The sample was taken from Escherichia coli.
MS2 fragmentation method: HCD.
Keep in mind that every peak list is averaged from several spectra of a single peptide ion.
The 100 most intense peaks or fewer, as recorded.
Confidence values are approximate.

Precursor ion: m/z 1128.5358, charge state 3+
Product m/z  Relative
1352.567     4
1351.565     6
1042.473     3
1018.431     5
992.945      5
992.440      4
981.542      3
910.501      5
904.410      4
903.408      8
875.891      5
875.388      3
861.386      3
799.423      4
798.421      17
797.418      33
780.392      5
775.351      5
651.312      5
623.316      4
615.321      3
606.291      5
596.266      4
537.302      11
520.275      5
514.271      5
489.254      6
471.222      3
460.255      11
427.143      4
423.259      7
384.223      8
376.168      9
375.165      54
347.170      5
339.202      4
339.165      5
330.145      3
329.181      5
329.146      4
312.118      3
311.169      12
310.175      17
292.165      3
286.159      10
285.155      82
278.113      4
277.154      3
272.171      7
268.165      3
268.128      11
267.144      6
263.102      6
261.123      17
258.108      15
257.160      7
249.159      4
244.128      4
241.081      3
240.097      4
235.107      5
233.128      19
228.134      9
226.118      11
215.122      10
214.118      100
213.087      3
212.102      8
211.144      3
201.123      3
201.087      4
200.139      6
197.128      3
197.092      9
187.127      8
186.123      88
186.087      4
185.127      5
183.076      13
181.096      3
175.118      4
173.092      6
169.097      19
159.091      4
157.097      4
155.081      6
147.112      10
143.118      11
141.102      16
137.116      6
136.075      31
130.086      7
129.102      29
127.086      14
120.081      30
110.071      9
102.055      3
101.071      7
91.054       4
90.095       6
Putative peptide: NVAVFDTAFHQTM(+15.99)PEESY(+43.01)LYALPYNLYK
Conf.: 90%
Calculated monoisotopic mass: 3382.5856 Da
Intensity explained: 70%
Bond coverage: 10 of 27
Protein match: Acetate kinase (ackA, P0A6A3)
Organism: Escherichia coli
Order not fixed by the main ion series: N1-V2, F5-Y20, P23-Y24
Ion assignments: 147.112 [y1]; 310.175 [y2]; 423.259 [y3]; 537.302 [y4]; 797.418 [y6]; 910.501 [y7]; 981.542 [y8]; 214.118 [b2]; 285.155 [b3]; 384.223 [b4]; 129.102 [y1-18]; 130.086 [y1-17]; 292.165 [y2-18]; 520.275 [y4-17]; 780.392 [y6-17]; 197.092 [b2-17]; 267.144 [b3-18]; 268.128 [b3-17]; 186.123 [a2]; 257.160 [a3]; 155.081 [TA-18 internal]; 173.092 [TA internal]; 185.127 [AL internal]; 200.139 [NL-28 internal]; 211.144 [LP internal]; 228.134 [NL internal]; 233.128 [PY-28 internal]; 235.107 [YA internal]; 249.159 [LY-28 internal]; 261.123 [PY internal]; 263.102 [FD internal]; 277.154 [LY internal]; 278.113 [YN internal]; 375.165 [PYN internal]; 651.312 [PYNLY internal]; 101.071 [immonium Q]; 102.055 [immonium E]; 110.071 [immonium H]; 120.081 [immonium F]; 136.075 [immonium Y]; 187.127 [a2 isotope]; 215.122 [b2 isotope]; 286.159 [b3 isotope]; 376.168 [PYN internal isotope]; 798.421 [y6 isotope]; 799.423 [y6 2nd isotope]